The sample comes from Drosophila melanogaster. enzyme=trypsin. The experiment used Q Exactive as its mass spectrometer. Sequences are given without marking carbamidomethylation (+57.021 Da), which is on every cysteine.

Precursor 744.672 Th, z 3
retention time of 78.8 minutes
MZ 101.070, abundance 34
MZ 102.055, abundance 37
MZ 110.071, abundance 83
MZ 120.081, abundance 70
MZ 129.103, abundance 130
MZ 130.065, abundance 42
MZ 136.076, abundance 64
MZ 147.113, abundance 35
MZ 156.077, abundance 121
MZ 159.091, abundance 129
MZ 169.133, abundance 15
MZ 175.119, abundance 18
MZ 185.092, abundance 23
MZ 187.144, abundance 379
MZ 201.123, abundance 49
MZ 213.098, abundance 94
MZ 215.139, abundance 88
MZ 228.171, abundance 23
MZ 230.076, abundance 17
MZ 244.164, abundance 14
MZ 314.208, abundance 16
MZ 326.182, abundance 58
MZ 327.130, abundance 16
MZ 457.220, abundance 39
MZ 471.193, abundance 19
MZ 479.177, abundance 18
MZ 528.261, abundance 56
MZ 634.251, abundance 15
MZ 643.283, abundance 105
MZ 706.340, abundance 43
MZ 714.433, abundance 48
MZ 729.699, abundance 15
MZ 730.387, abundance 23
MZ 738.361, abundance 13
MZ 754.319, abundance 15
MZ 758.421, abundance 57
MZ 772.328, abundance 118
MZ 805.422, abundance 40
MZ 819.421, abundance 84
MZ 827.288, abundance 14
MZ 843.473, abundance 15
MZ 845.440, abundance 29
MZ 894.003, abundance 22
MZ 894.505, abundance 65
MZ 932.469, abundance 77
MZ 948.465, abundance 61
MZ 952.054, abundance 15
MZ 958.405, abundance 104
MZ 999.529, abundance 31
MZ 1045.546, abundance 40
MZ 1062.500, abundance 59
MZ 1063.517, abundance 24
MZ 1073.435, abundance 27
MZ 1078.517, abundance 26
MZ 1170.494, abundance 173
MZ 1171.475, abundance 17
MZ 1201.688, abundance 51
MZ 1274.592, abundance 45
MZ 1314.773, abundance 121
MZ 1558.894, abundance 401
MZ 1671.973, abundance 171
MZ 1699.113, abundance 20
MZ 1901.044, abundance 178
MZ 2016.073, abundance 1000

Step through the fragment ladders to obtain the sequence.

Precursor m/z 744.672 at 3+ works out to 2230.994 Da neutral mass.

y-ion series, C-terminus onward, starting at 19.018 (water plus a proton):
y1 156.077: +137.059 = H
y2 213.098: +57.021 = G
y3 326.182: +113.084 = L/I
y4 457.220: +131.038 = M
y5 528.261: +71.041 = A
y6 643.283: +115.022 = D
y7 772.328: +129.045 = E
y8 958.405: +186.077 = W
y9 1073.435: +115.030 = D
y10 1170.494: +97.059 = P
Intact peptide (MH+) less the final y ion: 1061.51 = a gap (residues unknown)

b ladder, starting at 1.007 for a proton, read from the N-terminus:
b2 228.171: +227.164 = possibly K + V (order not shown)
b ion 706.340: +478.169 = a gap (residues unknown)
b ion 819.421: +113.081 = L/I
b ion 948.465: +129.044 = E
b ion 1062.500: +114.035 = N
b ion 1274.592: +212.092 = possibly D + P (order not shown)

So far the sequence reads {227.164}{478.169}LENPDWEDAMLGH, with masses in place of the unread parts. Each L may be isoleucine.

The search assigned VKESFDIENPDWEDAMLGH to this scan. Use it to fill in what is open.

The gap of 227.164 is VK, calculated 227.163.
The gap of 478.169 is ESFD, calculated 478.170.
Peptide mass: 2230.984 Da (calculated).

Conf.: confident
What each peak is: 1170.494 -> y10+, 159.091 -> imm W, 156.077 -> y1+, 772.328 -> y7+, 643.283 -> y6+, 958.405 -> y8+, 213.098 -> y2+, 819.421 -> b7+, 110.071 -> imm H, 120.081 -> imm F, 948.465 -> b8+, 1062.500 -> b9+, 326.182 -> y3+, 528.261 -> y5+, 1274.592 -> b11+, 706.340 -> b6+, 457.220 -> y4+, 102.055 -> imm E, 1073.435 -> y9+, 228.171 -> b2+, 479.177 -> ESFD internal, 327.130 -> NPD internal, 754.319 -> y7-H2O+, 634.251 -> y11-NH3++